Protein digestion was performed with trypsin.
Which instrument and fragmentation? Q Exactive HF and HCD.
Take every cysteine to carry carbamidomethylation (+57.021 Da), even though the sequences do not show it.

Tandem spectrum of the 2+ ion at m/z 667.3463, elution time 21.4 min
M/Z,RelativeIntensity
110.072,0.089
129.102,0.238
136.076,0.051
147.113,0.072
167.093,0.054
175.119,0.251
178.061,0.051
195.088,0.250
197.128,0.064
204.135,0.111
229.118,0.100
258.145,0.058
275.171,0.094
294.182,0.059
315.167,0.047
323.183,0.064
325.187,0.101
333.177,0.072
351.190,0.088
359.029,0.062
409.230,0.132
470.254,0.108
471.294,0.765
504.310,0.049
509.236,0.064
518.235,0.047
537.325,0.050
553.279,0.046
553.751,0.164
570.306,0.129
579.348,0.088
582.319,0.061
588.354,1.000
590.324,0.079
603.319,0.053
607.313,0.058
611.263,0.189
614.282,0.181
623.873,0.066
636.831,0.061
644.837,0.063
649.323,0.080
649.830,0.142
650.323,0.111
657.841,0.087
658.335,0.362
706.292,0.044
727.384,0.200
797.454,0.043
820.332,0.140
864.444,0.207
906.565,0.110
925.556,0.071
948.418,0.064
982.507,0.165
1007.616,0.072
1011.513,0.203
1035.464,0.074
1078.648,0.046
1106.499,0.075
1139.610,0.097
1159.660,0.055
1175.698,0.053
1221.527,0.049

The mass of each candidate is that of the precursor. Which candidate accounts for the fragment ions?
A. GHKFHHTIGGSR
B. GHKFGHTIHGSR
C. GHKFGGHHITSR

A: GHKFHHTIGGSR.

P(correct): 0.99
Matched peaks:
imm(H) 110.072
a2 167.093
y1 175.119
b2 195.088
int IGGS 315.167
b3 323.183
b4 470.254
y10^2 570.306
y6 590.324
b5 607.313
y7 727.384
y8 864.444
y9 1011.513
y10 1139.610